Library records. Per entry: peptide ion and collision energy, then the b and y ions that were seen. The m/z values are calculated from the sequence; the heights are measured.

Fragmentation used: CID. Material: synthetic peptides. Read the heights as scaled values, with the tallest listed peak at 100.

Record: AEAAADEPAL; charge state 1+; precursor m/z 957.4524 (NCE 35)
272.124: 1 b3
300.192: 9 y3
343.161: 3 b4
414.198: 4 b5
429.234: 6 y4
529.225: 10 b6
544.261: 3 y5
615.298: 6 y6
658.268: 100 b7
686.336: 10 y7
755.321: 7 b8
757.373: 9 y8
826.358: 28 b9
886.415: 1 y9

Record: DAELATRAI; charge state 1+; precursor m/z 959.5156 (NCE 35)
316.114: 2 b3
359.240: 1 y3
429.198: 2 b4
460.288: 1 y4
500.235: 2 b5
531.325: 4 y5
601.283: 2 b6
644.409: 33 y6
757.384: 16 b7
773.452: 2 y7
828.421: 6 b8
844.489: 100 y8

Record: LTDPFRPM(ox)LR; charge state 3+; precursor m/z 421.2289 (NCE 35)
175.119: 1 y1
215.139: 9 b2
218.123: 1 y3++
266.649: 1 y4++
288.203: 1 y2
330.166: 3 b3
344.700: 1 y5++
365.698: 1 b6++
427.219: 1 b4
435.238: 1 y3
466.760: 37 y7++
487.742: 1 b8++
524.274: 100 y8++
532.291: 1 y4
574.798: 16 y9++
688.392: 1 y5
730.388: 1 b6
974.476: 1 b8

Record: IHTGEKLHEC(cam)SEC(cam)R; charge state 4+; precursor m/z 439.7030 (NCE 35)
126.079: 1 b2++
168.078: 1 y2++
175.119: 5 y1
205.113: 3 b4++
251.150: 35 b2
260.485: 1 b7+++
269.635: 3 b5++
276.116: 2 y4++
306.171: 3 b8+++
326.457: 2 y7+++
333.682: 6 b6++
335.150: 59 y2
349.186: 18 b9+++
352.198: 7 b3
356.131: 13 y5++
364.152: 4 y8+++
390.224: 2 b7++
402.529: 35 b10+++
409.219: 11 b4
420.652: 27 y6++
449.864: 38 y10+++
458.754: 18 b8++
464.192: 27 y3
468.871: 21 y11+++
474.554: 14 b12+++
489.182: 10 y7++
502.554: 100 y12+++
527.898: 9 b13+++
538.262: 11 b5
545.724: 14 y8++
548.240: 69 y13+++
551.224: 43 y4
603.290: 5 b10++
609.771: 6 y9++
646.806: 6 b11++
666.357: 10 b6
674.293: 3 y10++
702.803: 7 y11++
711.255: 10 y5
711.328: 10 b12++
779.441: 1 b7
840.297: 3 y6
1045.542: 1 b9

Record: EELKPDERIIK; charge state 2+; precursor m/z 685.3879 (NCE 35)
259.092: 7 b2
260.197: 2 y2
299.166: 1 b5++
372.177: 5 b3
373.281: 2 y3
387.229: 1 y6++
421.201: 1 b7++
435.756: 4 y7++
499.803: 8 y8++
500.271: 4 b4
529.382: 6 y4
555.793: 4 b9++
556.345: 36 y9++
597.324: 1 b5
612.335: 35 b10++
658.425: 44 y5
712.351: 18 b6
773.452: 2 y6
841.394: 2 b7
870.504: 100 y7
997.495: 1 b8
998.599: 7 y8
1110.579: 2 b9
1111.683: 3 y9
1223.663: 5 b10
1240.726: 1 y10

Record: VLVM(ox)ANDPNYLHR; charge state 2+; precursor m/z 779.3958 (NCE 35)
312.178: 10 y2
312.228: 10 b3
400.214: 1 y6++
425.262: 11 y3
459.264: 5 b4
514.749: 1 y8++
530.301: 4 b5
550.268: 2 y9++
588.325: 5 y4
623.785: 18 y10++
644.344: 3 b6
673.320: 35 y11++
692.340: 1 b12++
702.368: 2 y5
729.862: 7 y12++
759.371: 37 b7
799.421: 100 y6
856.423: 1 b8
914.448: 13 y7
970.466: 1 b9
1028.491: 17 y8
1099.528: 17 y9
1133.530: 5 b10
1246.563: 10 y10
1246.614: 10 b11
1345.632: 2 y11
1383.673: 7 b12

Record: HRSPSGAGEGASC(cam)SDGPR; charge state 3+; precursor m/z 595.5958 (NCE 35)
175.119: 1 y1
272.172: 8 y2
294.167: 11 b2
311.656: 3 b6++
329.193: 54 y3
346.145: 6 y6++
347.175: 17 b7++
375.686: 17 b8++
389.661: 7 y7++
425.180: 4 y8++
440.207: 93 b9++
444.220: 17 y4
453.690: 8 y9++
468.718: 53 b10++
478.252: 1 b4
504.236: 100 b11++
518.212: 20 y10++
531.252: 35 y5
546.722: 8 y11++
547.752: 61 b12++
582.241: 6 y12++
610.752: 2 y13++
622.306: 6 b6
627.768: 19 b13++
671.284: 7 b14++
691.283: 42 y6
693.343: 23 b7
702.794: 6 y15++
728.797: 38 b15++
746.310: 7 y16++
750.364: 17 b8
757.308: 14 b16++
778.315: 87 y7
824.361: 19 y17++
849.352: 9 y8
879.407: 13 b9
906.373: 47 y9
936.428: 8 b10
1007.465: 6 b11
1035.416: 3 y10
1092.438: 3 y11
1094.497: 5 b12
1163.475: 2 y12
1220.496: 2 y13

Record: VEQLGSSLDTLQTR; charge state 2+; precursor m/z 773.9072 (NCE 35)
229.118: 4 b2
276.167: 14 y2
357.177: 30 b3
404.225: 37 y3
467.254: 1 y8++
470.261: 25 b4
517.309: 24 y4
527.282: 15 b5
539.280: 3 y10++
595.822: 1 y11++
614.314: 14 b6
618.357: 31 y5
659.852: 28 y12++
701.346: 10 b7
724.373: 4 y13++
733.384: 69 y6
814.430: 20 b8
846.468: 37 y7
929.457: 20 b9
933.500: 49 y8
1020.532: 44 y9
1030.505: 10 b10
1077.553: 100 y10
1143.589: 21 b11
1190.638: 32 y11
1271.648: 15 b12
1318.696: 3 y12
1372.695: 4 b13
1447.739: 1 y13

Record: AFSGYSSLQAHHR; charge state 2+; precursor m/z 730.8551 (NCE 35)
306.145: 5 b3
312.178: 41 y2
363.166: 13 b4
381.212: 10 y6++
424.728: 43 y7++
449.237: 52 y3
468.244: 40 y8++
520.274: 35 y4
526.230: 9 b5
549.776: 12 y9++
575.270: 12 b11++
578.286: 47 y10++
613.262: 49 b6
621.802: 100 y11++
648.332: 76 y5
695.337: 78 y12++
700.294: 68 b7
761.417: 48 y6
813.378: 22 b8
848.449: 57 y7
935.481: 93 y8
941.436: 10 b9
1012.473: 69 b10
1098.544: 14 y9
1149.532: 44 b11
1155.565: 18 y10
1242.597: 33 y11
1286.591: 69 b12

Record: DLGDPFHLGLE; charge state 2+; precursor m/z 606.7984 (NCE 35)
229.118: 12 b2
261.145: 4 y2
286.140: 6 b3
318.166: 1 y3
358.192: 1 y6++
391.677: 1 b7++
401.167: 47 b4
406.719: 8 y7++
431.250: 9 y4
448.219: 1 b8++
464.232: 1 y8++
476.730: 3 b9++
492.743: 9 y9++
498.219: 2 b5
533.272: 20 b10++
549.285: 7 y10++
568.309: 7 y5
645.288: 5 b6
715.377: 3 y6
782.347: 11 b7
812.430: 100 y7
895.431: 5 b8
927.457: 12 y8
952.452: 9 b9
984.479: 52 y9
1065.536: 18 b10
1097.563: 1 y10

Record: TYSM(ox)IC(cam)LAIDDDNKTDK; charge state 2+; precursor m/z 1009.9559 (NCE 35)
352.150: 3 b3
363.187: 4 y3
491.282: 6 y4
499.186: 6 b4
532.249: 4 y9++
605.325: 23 y5
612.270: 7 b5
624.309: 7 y11++
704.325: 6 y12++
720.352: 37 y6
760.867: 11 y13++
772.300: 12 b6
834.384: 12 y14++
835.379: 46 y7
877.900: 53 y15++
879.390: 15 b15++
885.384: 13 b7
936.903: 30 b16++
950.406: 69 y8
956.422: 100 b8
959.432: 26 y16++
1063.490: 45 y9
1069.506: 13 b9
1134.527: 65 y10
1184.533: 18 b10
1247.611: 24 y11
1299.560: 12 b11
1407.642: 49 y12
1414.587: 10 b12
1520.726: 22 y13
1528.629: 1 b13
1656.724: 8 b14
1667.761: 4 y14
1754.794: 5 y15
1757.772: 2 b15
1872.799: 7 b16